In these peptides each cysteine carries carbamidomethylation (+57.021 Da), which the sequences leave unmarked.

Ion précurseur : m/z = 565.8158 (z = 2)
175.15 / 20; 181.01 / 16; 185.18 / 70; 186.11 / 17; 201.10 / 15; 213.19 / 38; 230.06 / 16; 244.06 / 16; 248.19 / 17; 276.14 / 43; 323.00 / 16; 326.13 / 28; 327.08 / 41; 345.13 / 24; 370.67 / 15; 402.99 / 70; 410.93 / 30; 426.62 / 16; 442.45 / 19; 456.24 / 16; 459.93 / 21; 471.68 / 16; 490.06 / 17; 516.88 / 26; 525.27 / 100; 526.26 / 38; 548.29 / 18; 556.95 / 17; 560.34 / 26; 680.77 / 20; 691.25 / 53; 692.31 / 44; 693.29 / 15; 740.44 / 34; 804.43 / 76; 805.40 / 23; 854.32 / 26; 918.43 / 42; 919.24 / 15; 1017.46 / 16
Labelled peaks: y2 +TK 248.19, y5 +IQA 560.34, y7 +PM(+15.99) 804.43, y7++ 402.99, y8 +N 918.43, y8++ 459.93, y9 +V 1017.46, b2 +IV 213.19, b3 +N 327.08, y2-H2O 230.06, a2 185.18, p-H2O++ 556.95, y7 isotope 805.40, y8 isotope 919.24
Peptide call: IVNPM(+15.99)IQATK (confident)
PTMs: oxidation on M5
Formula: C49H87N13O15S
Mass error: +0.5 ppm
From protein: Flotillin-like protein FloA (floA, D6GTG3)
Organism: Filifactor alocis
Measured neutral mass: 1129.617 Da

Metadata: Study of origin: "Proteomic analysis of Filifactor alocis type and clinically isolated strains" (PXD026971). organism=Filifactor alocis. Enzymatic digestion was performed using trypsin. Spectra were recorded on Orbitrap Fusion using HCD fragmentation. Expect fragment mass errors of up to 0.5 m/z.